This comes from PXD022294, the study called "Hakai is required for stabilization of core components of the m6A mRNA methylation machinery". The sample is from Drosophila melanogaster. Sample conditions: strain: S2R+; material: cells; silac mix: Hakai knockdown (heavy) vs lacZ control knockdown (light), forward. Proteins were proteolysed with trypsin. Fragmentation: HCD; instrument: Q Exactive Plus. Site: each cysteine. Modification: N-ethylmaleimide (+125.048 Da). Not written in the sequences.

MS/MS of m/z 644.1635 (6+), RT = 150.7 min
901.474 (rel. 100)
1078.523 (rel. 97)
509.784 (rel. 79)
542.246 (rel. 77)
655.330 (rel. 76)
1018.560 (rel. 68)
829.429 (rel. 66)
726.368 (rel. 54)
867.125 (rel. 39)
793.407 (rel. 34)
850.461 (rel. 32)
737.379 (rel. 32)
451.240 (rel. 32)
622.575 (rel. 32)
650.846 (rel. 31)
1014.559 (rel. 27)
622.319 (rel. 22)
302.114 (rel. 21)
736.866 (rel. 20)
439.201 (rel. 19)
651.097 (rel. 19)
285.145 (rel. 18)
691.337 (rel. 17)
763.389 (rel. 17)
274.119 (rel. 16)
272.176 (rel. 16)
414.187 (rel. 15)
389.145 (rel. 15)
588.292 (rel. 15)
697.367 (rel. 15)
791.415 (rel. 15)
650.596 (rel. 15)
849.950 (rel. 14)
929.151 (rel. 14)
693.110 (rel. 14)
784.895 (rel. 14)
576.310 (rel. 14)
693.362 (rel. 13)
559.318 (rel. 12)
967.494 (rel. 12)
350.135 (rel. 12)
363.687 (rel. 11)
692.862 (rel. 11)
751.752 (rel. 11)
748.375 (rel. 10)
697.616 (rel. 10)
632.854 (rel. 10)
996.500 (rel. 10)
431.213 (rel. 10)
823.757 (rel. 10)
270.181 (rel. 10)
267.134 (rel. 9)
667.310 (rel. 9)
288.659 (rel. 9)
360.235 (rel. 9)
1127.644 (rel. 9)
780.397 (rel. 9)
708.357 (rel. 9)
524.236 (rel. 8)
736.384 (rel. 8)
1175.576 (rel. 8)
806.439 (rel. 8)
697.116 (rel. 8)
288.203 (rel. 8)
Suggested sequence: (+42.01)-LEEQLAFSDWINSNLGHDKDLQHLLPIDSEGKR
How sure: good
Modified residues: acetylation on the N-terminus
Formula: C170H263N47O56
Stretches of unproven order: L1-E2, S13-Q22, P26-I27, S29-E30, G31-R33
Ions assigned:
901.47	y8
542.25	b4
655.33	b5
829.43	y22+++
726.37	b6
867.13	y23+++
451.24	y8++
1014.56	y9
302.11	int. DW
285.15	b2
691.34	y6
274.12	int. DW-CO
414.19	b3
389.15	int. SDW
791.42	y21+++
929.15	y24+++
576.31	y5
967.49	y25+++
350.14	int. FSD
632.85	y11++
996.50	y26+++
267.13	b2-H2O
288.66	y5++
360.24	y3
1127.64	y10
708.36	b6-H2O
524.24	b4-H2O